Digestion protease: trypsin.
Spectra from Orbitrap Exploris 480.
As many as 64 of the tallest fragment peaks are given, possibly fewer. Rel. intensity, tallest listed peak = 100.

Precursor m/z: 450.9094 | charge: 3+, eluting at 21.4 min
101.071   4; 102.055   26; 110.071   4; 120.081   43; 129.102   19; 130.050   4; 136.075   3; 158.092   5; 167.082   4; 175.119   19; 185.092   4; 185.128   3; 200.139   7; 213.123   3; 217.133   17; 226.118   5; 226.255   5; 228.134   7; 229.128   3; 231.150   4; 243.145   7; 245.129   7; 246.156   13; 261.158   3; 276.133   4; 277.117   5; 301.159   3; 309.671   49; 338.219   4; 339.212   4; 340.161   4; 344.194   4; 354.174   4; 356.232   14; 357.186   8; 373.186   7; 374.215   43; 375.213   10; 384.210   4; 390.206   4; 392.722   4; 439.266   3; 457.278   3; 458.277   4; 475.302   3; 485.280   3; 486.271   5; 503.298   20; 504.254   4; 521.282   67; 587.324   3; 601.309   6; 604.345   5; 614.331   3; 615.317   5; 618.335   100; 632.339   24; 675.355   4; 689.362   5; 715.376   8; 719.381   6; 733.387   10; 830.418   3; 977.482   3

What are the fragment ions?
175.119 → y1 +R
246.156 → y2 +A
374.215 → y3 +Q
521.282 → y4 +F
618.335 → y5 +P
309.671 → y5++
719.381 → y6 +T
243.145 → b2 +KN
356.232 → b3 +I
503.298 → b4 +F
632.339 → b5 +E
733.387 → b6 +T
158.092 → y1-NH3
229.128 → y2-NH3
357.186 → y3-NH3
504.254 → y4-NH3
601.309 → y5-NH3
301.159 → y5-NH3++
830.418 → y7-H2O
977.482 → y8-H2O
226.118 → b2-NH3
338.219 → b3-H2O
486.271 → b4-NH3
614.331 → b5-H2O
615.317 → b5-NH3
715.376 → b6-H2O
475.302 → a4
604.345 → a5
200.139 → NI-CO internal
217.133 → PF-CO internal
228.134 → NI internal
245.129 → PF internal
261.158 → IF internal
276.133 → FQ internal
277.117 → FE internal
373.186 → PFQ internal
101.071 → imm Q
102.055 → imm E
120.081 → imm F

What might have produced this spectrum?
KNIFETPFQAR - almost certain, 99%

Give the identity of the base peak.
Peak m/z 618.335 -> y5: the last 5 residues (PFQAR), charge 1+.